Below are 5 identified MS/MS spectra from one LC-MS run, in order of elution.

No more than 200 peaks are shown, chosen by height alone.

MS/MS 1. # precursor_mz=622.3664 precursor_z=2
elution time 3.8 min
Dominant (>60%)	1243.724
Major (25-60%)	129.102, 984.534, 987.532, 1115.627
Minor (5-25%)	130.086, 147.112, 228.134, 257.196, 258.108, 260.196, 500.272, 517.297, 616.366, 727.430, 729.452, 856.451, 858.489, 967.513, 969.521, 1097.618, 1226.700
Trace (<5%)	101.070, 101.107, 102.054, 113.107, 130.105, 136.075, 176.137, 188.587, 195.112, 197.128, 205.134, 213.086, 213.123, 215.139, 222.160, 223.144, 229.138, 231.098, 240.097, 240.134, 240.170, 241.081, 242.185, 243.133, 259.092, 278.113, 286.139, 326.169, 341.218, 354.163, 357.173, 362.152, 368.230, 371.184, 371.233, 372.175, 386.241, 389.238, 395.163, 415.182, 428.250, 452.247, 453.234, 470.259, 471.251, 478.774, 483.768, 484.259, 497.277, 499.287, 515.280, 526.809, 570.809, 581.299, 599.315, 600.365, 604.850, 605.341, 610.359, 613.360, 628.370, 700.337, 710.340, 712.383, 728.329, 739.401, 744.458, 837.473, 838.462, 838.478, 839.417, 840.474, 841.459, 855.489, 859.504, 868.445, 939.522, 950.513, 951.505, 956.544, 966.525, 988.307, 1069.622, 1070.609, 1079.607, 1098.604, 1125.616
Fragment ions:
* 101.107 = a_1
* 102.054 = E immonium
* 129.102 = y_1-H2O
* 130.086 = y_1-NH3
* 130.105 = y_1-H2O isotope
* 147.112 = y_1
* 242.185 = b_2
* 260.196 = y_2
* 354.163 = internal IEE-H2O
* 357.173 = internal LEN
* 371.233 = b_3
* 372.175 = internal IEE
* 428.250 = y_7-H2O^2+
* 483.768 = b_8-H2O^2+
* 484.259 = b_8-NH3^2+
* 500.272 = b_4
* 613.360 = b_5
* 727.430 = y_6-NH3
* 744.458 = y_6
* 839.417 = b_7-NH3
* 855.489 = y_7-H2O
* 956.544 = a_8
* 966.525 = b_8-H2O
* 967.513 = b_8-NH3
* 984.534 = b_8
* 1069.622 = a_9
* 1079.607 = b_9-H2O
* 1097.618 = b_9
* 1098.604 = y_9-NH3
* 1115.627 = y_9
* 1243.724 = precursor
Proposed peptides:
#1 KIEELENKIK (near certain)
Precursor error: -0.1 ppm
Residues whose order the peaks leave open: E6-K8

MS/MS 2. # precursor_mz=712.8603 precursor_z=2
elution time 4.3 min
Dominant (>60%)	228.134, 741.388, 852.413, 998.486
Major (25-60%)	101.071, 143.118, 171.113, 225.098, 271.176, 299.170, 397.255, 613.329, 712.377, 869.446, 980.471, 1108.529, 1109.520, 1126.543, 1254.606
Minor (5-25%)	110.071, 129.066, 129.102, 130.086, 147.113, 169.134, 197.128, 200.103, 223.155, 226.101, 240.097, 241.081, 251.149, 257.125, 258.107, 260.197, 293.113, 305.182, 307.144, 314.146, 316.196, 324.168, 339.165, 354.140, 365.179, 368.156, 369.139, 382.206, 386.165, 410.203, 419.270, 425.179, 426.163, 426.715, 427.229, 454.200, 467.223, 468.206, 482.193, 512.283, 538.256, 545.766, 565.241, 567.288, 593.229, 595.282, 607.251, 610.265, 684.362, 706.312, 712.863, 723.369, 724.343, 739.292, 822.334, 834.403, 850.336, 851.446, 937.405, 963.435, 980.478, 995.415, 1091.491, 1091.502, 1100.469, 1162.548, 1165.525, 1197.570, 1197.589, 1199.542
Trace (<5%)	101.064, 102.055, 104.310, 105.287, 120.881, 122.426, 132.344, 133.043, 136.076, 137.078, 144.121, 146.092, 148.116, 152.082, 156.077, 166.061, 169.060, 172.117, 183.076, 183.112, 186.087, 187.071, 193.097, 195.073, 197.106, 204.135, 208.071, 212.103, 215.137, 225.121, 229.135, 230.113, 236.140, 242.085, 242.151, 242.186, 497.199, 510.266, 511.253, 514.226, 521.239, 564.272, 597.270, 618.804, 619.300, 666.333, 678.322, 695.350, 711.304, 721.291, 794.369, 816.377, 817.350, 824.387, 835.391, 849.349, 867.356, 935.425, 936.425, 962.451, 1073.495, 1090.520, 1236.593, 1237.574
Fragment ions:
* 101.071 = Q immonium
* 102.055 = E immonium
* 110.071 = H immonium
* 129.066 = internal GA
* 129.102 = y_1-H2O
* 130.086 = y_1-NH3
* 143.118 = a_2
* 144.121 = a_2 isotope
* 147.113 = y_1
* 148.116 = y_1 isotope
* 171.113 = b_2
* 172.117 = b_2 isotope
* 186.087 = internal QG
* 200.103 = internal AQ
* 212.103 = internal GAT-H2O
* 223.155 = internal HI-CO
* 228.134 = b_3
* 229.135 = b_3 isotope
* 230.113 = internal GAT
* 240.097 = internal QE-H2O
* 242.151 = internal LGA
* 242.186 = y_2-H2O
* 251.149 = internal HI
* 257.125 = internal GAQ
* 258.107 = internal QE
* 260.197 = y_2
* 271.176 = a_4
* 299.170 = b_4
* 354.140 = internal TDH
* 368.156 = internal QEQ-H2O
* 386.165 = internal QEQ
* 397.255 = y_3
* 410.203 = b_5-NH3
* 425.179 = internal ATDH
* 426.715 = y_8-NH3^2+
* 427.229 = b_5
* 467.223 = internal TDHI
* 512.283 = y_4
* 538.256 = b_6-H2O
* 613.329 = y_5
* 618.804 = y_12-H2O^2+
* 619.300 = y_12-H2O^2+ isotope
* 684.362 = y_6
* 712.863 = precursor^2+
* 741.388 = y_7
* 852.413 = y_8-NH3
* 869.446 = y_8
* 980.478 = y_9-H2O
* 998.486 = y_9
* 1108.529 = y_10-H2O
* 1126.543 = y_10
* 1165.525 = b_12
* 1197.589 = y_11
* 1236.593 = y_12-H2O
* 1237.574 = y_12-NH3
* 1254.606 = y_12
Proposed peptides:
#1 GLGAQEQGATDHIK (near certain)
Precursor error: +0.3 ppm
Residues whose order the peaks leave open: G1-L2

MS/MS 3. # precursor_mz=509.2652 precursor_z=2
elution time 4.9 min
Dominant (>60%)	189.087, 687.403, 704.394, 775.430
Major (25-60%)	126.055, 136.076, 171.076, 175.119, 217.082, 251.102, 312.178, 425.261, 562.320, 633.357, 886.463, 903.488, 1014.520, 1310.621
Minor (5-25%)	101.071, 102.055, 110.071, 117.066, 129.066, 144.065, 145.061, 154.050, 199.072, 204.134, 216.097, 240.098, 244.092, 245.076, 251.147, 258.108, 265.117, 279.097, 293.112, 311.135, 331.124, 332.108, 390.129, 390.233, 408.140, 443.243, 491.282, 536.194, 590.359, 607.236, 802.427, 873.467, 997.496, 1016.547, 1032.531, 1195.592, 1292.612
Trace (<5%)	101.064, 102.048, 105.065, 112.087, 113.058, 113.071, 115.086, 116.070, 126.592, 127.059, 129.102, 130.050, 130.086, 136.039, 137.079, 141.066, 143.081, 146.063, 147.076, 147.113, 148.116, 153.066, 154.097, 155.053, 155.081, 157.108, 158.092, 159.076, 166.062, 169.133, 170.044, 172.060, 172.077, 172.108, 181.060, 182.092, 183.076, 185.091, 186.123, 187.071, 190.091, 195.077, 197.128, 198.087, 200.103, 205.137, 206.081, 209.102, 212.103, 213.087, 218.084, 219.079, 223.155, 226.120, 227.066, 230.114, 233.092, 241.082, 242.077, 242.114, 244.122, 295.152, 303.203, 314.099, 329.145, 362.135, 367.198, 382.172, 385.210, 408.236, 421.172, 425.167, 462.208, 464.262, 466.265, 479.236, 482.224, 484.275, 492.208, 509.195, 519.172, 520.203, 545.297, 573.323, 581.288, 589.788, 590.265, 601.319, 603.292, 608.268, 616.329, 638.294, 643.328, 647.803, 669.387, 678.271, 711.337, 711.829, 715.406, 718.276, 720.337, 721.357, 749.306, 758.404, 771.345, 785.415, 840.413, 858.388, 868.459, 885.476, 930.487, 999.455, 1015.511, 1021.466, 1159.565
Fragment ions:
* 117.066 = a_2
* 129.102 = y_1-H2O
* 130.086 = y_1-NH3
* 145.061 = b_2
* 146.063 = b_2 isotope
* 147.113 = y_1
* 148.116 = y_1 isotope
* 186.123 = y_2-H2O
* 198.087 = b_3-H2O
* 204.134 = y_2
* 205.137 = y_2 isotope
* 216.097 = b_3
* 303.203 = y_3
* 331.124 = b_4
* 390.233 = y_4
* 491.282 = y_5
* 573.323 = y_6-NH3
* 669.387 = y_7-H2O
* 687.403 = y_7
* 802.427 = y_8
* 873.467 = y_9
* 930.487 = y_10
Proposed peptides:
#1 SGADPVTSVGK (very likely)
Precursor error: +2.0 ppm
Residues whose order the peaks leave open: P5-V6

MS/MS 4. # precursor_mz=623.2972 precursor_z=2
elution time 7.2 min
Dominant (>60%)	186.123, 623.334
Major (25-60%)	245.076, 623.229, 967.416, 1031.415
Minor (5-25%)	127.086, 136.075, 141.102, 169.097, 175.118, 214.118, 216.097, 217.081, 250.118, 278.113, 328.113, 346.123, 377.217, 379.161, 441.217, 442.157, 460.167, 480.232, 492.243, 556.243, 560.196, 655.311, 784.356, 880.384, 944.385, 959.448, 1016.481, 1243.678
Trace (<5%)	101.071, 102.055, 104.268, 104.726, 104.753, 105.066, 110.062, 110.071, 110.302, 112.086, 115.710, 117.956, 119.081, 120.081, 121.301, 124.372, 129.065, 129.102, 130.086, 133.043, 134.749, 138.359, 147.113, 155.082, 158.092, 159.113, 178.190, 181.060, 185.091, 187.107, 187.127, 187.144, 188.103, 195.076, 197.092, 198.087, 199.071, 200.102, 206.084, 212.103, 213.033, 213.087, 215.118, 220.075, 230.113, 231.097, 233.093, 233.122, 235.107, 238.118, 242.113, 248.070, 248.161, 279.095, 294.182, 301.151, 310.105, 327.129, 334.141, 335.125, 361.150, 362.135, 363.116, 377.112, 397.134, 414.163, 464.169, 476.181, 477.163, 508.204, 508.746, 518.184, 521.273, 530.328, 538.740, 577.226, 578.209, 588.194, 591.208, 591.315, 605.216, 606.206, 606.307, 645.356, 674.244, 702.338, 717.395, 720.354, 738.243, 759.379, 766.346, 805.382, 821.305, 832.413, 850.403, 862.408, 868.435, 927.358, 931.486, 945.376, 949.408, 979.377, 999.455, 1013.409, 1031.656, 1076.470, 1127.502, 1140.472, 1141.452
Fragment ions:
* 101.071 = Q immonium
* 102.055 = E immonium
* 112.086 = R-NH3 immonium
* 133.043 = C(cam) immonium
* 158.092 = y_1-NH3
* 175.118 = y_1
* 212.103 = b_2-H2O
* 213.087 = b_2-NH3
* 230.113 = b_2
* 441.217 = b_5
* 480.232 = y_8^2+
* 508.746 = y_9^2+
* 530.328 = y_4
* 645.356 = y_5
* 805.382 = y_6
* 862.408 = y_7
* 959.448 = y_8
* 999.455 = y_9-NH3
* 1016.481 = y_9
* 1127.502 = y_10-NH3
Proposed peptides:
#1 TQGPGC[+57.0215]DELLR (very likely)
Precursor error: -1.7 ppm
Residues whose order the peaks leave open: T1-Q2, E8-L10

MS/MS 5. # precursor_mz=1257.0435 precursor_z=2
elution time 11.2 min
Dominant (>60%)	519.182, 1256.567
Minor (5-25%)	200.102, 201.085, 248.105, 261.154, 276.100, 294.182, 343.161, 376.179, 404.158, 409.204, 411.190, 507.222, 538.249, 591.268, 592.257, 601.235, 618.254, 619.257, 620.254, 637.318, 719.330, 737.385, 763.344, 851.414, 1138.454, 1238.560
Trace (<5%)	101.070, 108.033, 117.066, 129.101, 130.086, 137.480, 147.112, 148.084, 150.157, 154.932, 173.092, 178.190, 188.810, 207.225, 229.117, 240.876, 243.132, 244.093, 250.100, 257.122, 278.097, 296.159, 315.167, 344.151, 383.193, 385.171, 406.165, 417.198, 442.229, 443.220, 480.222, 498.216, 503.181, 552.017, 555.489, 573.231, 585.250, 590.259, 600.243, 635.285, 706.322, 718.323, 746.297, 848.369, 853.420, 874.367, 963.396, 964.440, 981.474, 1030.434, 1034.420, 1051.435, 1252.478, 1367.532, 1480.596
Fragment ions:
* 101.070 = Q immonium
* 129.101 = y_1-H2O
* 130.086 = y_1-NH3
* 147.112 = y_1
* 173.092 = a_2
* 201.085 = b_2
* 257.122 = internal QGA
* 261.154 = y_2
* 296.159 = b_3-H2O
* 343.161 = internal LDN
* 376.179 = y_3
* 411.190 = b_4-H2O
* 417.198 = internal SSLE
* 498.216 = b_5-H2O
* 507.222 = y_4
* 585.250 = b_6-H2O
* 618.254 = y_5-NH3
* 635.285 = y_5
* 706.322 = y_6
* 746.297 = y_7-NH3
* 763.344 = y_7
* 874.367 = y_8-NH3
* 1034.420 = y_9-NH3
* 1051.435 = y_9
* 1138.454 = y_10
* 1252.478 = y_11
* 1367.532 = y_12
* 1480.596 = y_13
Proposed peptides:
#1 EALDSSLESTLDNSC[+57.0215]QGAQMDNK (near certain)
Precursor error: +1.2 ppm
Residues whose order the peaks leave open: E1-A2, L3-T10, C15-Q16

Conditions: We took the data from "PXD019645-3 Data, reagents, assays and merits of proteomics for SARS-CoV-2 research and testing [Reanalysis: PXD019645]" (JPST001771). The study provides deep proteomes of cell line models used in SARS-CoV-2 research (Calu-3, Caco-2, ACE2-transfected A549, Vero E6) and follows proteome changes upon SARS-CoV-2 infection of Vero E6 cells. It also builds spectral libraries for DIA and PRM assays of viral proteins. Cell lysates digested, peptides fractionated into many fractions (possibly stable isotope labelled), analysed by LC-MS/MS on an Orbitrap Fusion Lumos; reanalysed with MaxQuant. Experimental condition: material: cells. The proteins had been digested by trypsin. Instrument: Orbitrap Fusion Lumos.